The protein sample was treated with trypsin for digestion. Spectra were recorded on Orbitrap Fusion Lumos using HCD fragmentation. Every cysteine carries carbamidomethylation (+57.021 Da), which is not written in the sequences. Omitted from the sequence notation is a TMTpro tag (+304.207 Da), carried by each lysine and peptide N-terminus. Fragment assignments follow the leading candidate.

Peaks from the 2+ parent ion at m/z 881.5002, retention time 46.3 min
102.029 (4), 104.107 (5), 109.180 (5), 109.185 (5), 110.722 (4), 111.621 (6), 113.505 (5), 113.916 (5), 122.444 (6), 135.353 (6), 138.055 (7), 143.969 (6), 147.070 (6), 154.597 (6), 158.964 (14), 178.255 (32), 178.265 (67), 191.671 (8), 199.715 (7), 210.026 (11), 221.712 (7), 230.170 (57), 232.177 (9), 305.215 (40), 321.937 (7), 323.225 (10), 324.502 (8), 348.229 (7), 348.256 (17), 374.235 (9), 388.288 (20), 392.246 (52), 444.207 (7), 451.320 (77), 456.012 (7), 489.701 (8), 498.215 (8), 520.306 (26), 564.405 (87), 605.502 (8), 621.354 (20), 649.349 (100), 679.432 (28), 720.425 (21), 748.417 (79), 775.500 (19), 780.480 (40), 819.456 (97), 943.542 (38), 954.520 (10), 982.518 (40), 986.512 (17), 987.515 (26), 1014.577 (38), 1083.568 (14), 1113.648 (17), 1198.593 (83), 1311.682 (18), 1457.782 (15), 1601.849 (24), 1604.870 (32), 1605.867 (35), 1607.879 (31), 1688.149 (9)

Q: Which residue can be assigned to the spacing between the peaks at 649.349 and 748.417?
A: The distance between the peaks is 99.068, which fits the residue mass of valine (V), 99.068.

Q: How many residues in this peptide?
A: The peptide is 10 residues long.

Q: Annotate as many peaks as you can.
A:
451.320: y1
564.405: y2
679.432: y3
780.480: y4
943.542: y5
1014.577: y6
1113.648: y7
392.246: b1
520.306: b2
649.349: b3
748.417: b4
819.456: b5
982.518: b6
1083.568: b7
1198.593: b8
1311.682: b9
621.354: a3
720.425: a4
954.520: a6
305.215: intact tag

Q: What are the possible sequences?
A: {"SQEVAYTDIK": 0.99}

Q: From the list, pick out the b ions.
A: b1, b2, b3, b4, b5, b6, b7, b8 and b9.

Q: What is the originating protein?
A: Glycogen synthase kinase-3 alpha (Gsk3a, Q2NL51), residues 114 to 123.

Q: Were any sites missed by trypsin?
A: No missed cleavages.

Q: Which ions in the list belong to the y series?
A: y1, y2, y3, y4, y5, y6 and y7.